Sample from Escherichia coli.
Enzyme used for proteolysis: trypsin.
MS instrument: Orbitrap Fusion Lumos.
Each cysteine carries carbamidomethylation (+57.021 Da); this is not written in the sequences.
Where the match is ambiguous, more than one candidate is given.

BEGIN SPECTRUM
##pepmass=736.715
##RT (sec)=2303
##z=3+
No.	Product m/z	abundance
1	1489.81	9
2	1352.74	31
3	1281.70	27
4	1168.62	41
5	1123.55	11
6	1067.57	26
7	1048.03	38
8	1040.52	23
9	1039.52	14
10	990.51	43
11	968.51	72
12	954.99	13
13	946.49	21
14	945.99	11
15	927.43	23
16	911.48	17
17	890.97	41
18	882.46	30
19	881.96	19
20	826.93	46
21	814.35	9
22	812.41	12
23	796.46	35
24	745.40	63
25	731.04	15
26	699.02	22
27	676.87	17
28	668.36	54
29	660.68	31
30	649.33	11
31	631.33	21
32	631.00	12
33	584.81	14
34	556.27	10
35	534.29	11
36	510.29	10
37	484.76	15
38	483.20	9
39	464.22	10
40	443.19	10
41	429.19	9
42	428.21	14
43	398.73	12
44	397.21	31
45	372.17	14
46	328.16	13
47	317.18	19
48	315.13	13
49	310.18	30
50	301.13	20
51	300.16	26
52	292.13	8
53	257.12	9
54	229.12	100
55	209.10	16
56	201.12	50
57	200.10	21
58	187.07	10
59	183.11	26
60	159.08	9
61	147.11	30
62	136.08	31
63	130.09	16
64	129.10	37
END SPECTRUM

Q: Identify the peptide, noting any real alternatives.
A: LDAQQYHALTVGDKGTLSYK 99%

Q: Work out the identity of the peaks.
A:
* 129.10 = y(1)-H2O
* 130.09 = y(1)-NH3
* 136.08 = imm(Y)
* 147.11 = y(1)
* 159.08 = internal-GT
* 187.07 = internal-DA
* 200.10 = internal-AQ
* 201.12 = a(2)
* 209.10 = internal-HA
* 229.12 = b(2)
* 257.12 = internal-QQ
* 292.13 = internal-QY
* 300.16 = b(3)
* 301.13 = internal-YH
* 310.18 = y(2)
* 315.13 = internal-DAQ
* 328.16 = internal-AQQ
* 372.17 = internal-YHA
* 397.21 = y(3)
* 398.73 = y(7)++
* 428.21 = b(4)
* 429.19 = internal-QYH
* 443.19 = internal-DAQQ
* 464.22 = b(8)++
* 484.76 = y(9)++
* 510.29 = y(4)
* 534.29 = y(10)++
* 556.27 = b(5)
* 584.81 = y(11)++
* 649.33 = b(12)++
* 660.68 = y(18)+++
* 668.36 = y(6)
* 676.87 = y(13)++
* 699.02 = y(19)+++
* 731.04 = prec-NH3+++
* 745.40 = y(14)++
* 796.46 = y(7)
* 826.93 = y(15)++
* 881.96 = y(16)-H2O++
* 882.46 = y(16)-NH3++
* 890.97 = y(16)++
* 911.48 = y(8)
* 927.43 = b(8)
* 945.99 = y(17)-H2O++
* 946.49 = y(17)-NH3++
* 954.99 = y(17)++
* 968.51 = y(9)
* 990.51 = y(18)++
* 1039.52 = y(19)-NH3++
* 1040.52 = b(9)
* 1048.03 = y(19)++
* 1067.57 = y(10)
* 1123.55 = b(10)-H2O
* 1168.62 = y(11)
* 1281.70 = y(12)
* 1352.74 = y(13)
* 1489.81 = y(14)